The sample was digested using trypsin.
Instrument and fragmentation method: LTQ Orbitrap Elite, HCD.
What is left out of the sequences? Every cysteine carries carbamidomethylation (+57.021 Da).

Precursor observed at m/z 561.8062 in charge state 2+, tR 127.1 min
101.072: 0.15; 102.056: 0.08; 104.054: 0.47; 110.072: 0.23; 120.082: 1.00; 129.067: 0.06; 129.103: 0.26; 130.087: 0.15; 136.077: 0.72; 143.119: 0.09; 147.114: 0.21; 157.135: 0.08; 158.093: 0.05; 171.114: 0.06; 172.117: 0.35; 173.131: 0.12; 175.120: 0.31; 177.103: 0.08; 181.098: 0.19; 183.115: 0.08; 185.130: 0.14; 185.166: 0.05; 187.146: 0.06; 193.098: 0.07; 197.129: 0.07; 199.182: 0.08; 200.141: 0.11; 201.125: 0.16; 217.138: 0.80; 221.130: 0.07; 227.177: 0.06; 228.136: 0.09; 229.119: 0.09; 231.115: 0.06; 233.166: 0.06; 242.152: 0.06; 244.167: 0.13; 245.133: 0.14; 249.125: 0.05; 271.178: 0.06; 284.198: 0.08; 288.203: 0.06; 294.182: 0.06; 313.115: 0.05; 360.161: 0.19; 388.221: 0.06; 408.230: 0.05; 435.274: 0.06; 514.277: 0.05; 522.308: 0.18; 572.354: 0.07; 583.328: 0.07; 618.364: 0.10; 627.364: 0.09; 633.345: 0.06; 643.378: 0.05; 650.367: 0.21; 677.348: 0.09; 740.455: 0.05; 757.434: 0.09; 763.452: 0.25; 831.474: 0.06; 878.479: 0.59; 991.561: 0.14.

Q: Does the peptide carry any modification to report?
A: Nope.

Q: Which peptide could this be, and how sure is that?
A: MLDLQSFIR (confidence 0.99)

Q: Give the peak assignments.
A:
101.072 Imm-Q
104.054 Imm-M
120.082 Imm-F
158.093 y1-NH3
175.120 y1
201.125 int(LD-CO)
217.138 a2
229.119 int(LD)
242.152 int(LQ)
245.133 b2
271.178 y2-NH3
288.203 y2
360.161 b3
435.274 y3
522.308 y4
633.345 y5-NH3
650.367 y5
763.452 y6
878.479 y7
991.561 y8

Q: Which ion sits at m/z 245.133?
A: m/z: 245.133 | Ion: b2 | Description: the first 2 residues (ML), charge 1+